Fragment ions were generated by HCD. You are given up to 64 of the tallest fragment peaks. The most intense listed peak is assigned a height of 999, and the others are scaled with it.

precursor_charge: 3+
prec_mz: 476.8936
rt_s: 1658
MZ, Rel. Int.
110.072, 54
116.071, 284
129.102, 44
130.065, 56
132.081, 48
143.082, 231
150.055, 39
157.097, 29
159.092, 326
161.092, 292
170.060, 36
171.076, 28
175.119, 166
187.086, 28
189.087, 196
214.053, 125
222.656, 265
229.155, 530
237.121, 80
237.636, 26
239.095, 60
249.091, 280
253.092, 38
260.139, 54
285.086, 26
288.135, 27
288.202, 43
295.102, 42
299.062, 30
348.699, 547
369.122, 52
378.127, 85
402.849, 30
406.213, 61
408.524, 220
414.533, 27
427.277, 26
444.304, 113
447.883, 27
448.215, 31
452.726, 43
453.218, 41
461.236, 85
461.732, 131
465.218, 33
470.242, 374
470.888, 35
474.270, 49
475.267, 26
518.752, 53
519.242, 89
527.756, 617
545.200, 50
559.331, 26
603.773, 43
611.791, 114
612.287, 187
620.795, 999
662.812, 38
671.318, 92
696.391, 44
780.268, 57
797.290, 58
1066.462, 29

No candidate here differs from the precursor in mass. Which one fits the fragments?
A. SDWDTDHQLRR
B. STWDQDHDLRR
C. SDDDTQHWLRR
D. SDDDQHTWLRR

Choice B, STWDQDHDLRR. Ion types: b and y; matched: 4 for A, 12 for B, 4 for C and 4 for D.

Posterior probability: 99%
Annotated peaks:
- 620.795: y9++
- 527.756: y8++
- 348.699: y5++
- 470.242: y7++
- 159.092: immonium W
- 161.092: a2+
- 222.656: y3++
- 189.087: b2+
- 612.287: y9-NH3++
- 175.119: y1+
- 461.732: y7-NH3++
- 611.791: y9-H2O++
- 444.304: y3+
- 671.318: y10++
- 519.242: y8-NH3++
- 461.236: y7-H2O++
- 406.213: y6++
- 260.139: internal TW-CO
- 110.072: immonium H
- 518.752: y8-H2O++
- 545.200: internal WDQD
- 696.391: y5+
- 662.812: y10-NH3++
- 253.092: internal DH
- 470.888: precursor-H2O+++
- 448.215: y10+++ isotope
- 171.076: b2-H2O+
- 447.883: y10+++
- 288.135: internal TW
- 427.277: y3-NH3+
- 559.331: y4+